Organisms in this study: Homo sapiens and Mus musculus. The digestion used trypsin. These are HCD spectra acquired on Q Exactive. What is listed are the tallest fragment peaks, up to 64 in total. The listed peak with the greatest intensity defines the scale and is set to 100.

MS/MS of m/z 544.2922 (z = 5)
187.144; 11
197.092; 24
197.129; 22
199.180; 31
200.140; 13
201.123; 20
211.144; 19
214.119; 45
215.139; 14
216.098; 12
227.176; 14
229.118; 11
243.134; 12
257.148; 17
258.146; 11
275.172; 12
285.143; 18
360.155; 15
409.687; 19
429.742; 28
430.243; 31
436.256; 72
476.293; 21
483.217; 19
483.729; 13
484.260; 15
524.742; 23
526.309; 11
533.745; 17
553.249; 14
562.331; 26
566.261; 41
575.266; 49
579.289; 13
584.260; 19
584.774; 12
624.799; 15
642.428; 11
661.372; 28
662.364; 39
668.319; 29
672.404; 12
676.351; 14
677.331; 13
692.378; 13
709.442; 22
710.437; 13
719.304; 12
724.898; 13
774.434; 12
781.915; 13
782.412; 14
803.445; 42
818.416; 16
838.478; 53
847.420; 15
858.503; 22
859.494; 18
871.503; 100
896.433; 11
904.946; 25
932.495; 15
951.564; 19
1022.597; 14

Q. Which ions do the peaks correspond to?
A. 187.144 (y3++ +LLK); 709.442 (y6 +AQH); 838.478 (y7 +E); 951.564 (y8 +I); 476.293 (y8++); 1022.597 (y9 +A); 562.331 (y10++ +T); 214.119 (b3 +AAA); 719.304 (b7); 360.155 (b7++); 409.687 (b8++ +V); 483.217 (b9++ +F); 533.745 (b10++ +T); 584.260 (b11++ +T); 677.331 (b13++ +VS); 524.742 (b10-H2O++); 575.266 (b11-H2O++); 624.799 (b12-H2O++); 668.319 (b13-H2O++)

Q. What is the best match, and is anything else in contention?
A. AAAHC(+57.02)AHVFTTVSQITAIEAQHLLK
Probability: 0.99

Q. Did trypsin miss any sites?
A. Zero missed sites.

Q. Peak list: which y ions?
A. y3, y6, y7, y8, y9 and y10.

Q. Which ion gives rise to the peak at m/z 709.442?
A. The annotation at m/z 709.442 is y6, which stands for the last 6 residues (AQHLLK), charge 1+.

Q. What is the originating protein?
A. Glycogen [starch] synthase, muscle (GYS1, P13807, Homo sapiens), residues 247 to 271; it is shared, with other genes numbering 1.